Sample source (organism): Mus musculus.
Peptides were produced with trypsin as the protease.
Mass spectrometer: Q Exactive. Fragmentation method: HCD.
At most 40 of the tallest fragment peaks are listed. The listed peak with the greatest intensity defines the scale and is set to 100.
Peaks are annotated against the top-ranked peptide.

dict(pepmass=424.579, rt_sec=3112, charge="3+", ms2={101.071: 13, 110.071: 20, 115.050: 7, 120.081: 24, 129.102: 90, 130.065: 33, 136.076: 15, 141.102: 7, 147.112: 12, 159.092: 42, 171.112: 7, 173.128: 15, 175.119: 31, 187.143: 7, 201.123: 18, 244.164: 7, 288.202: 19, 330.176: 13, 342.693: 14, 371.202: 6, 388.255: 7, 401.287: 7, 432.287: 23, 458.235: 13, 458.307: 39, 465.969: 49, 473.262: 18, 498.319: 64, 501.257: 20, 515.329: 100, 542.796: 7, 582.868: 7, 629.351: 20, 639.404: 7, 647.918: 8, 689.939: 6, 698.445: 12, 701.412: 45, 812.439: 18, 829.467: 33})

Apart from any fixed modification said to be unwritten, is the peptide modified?
Yes, namely a diglycine remnant of ubiquitin on K3.

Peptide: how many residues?
Residues: 10.

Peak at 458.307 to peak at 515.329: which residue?
The gap amounts to 57.022; the matching residue is glycine (G) at residue mass 57.021.

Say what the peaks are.
y1 (175.119), y2 (288.202), y3 (401.287), y4 (458.307), y5 (515.329), y6 (701.412), y7 (829.467), b2 (201.123), y6-NH3^2 (342.693), y7-NH3 (812.439), a2 (173.128), int GG (115.050), int GL (171.112), int SK(gg) (330.176), int K(gg)Q (371.202), int SK(gg)Q (458.235), immonium Q (101.071), immonium W (159.092)

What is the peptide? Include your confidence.
- ISK(gg)QWGGLLR	99%

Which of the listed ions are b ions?
b2.